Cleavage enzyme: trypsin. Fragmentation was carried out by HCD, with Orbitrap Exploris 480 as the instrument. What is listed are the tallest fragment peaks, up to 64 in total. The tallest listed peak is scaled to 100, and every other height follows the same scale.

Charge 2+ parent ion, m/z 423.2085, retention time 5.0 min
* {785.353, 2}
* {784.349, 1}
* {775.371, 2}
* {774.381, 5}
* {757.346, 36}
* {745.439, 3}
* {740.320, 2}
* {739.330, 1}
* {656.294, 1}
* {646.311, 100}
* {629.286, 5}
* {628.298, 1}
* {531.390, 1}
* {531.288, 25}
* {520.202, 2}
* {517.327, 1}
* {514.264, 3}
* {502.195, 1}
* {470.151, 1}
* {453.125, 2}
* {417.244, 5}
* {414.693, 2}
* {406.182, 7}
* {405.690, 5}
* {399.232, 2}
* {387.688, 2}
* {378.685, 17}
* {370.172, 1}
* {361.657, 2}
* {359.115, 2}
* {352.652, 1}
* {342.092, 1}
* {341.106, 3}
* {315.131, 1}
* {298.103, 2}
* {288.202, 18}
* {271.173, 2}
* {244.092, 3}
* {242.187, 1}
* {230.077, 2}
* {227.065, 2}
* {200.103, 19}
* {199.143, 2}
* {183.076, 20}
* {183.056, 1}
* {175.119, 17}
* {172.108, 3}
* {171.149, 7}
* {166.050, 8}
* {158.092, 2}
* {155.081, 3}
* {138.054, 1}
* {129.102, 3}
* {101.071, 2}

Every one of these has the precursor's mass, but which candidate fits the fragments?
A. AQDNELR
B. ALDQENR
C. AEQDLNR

Best fit: A
Matched ions (b and y): 9 for A, 3 for B and 3 for C.

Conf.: 0.99
Identified fragments: 101.071 [imm(Q)], 158.092 [y1-NH3], 172.108 [a2], 175.119 [y1], 183.076 [b2-NH3], 200.103 [b2], 230.077 [int DN], 244.092 [int QD], 271.173 [y2-NH3], 288.202 [y2], 298.103 [b3-NH3], 315.131 [b3], 378.685 [y6-H2O++], 387.688 [y6++], 399.232 [y3-H2O], 414.693 [p-NH3++], 417.244 [y3], 514.264 [y4-NH3], 531.288 [y4], 628.298 [y5-H2O], 629.286 [y5-NH3], 646.311 [y5], 757.346 [y6-NH3], 774.381 [y6]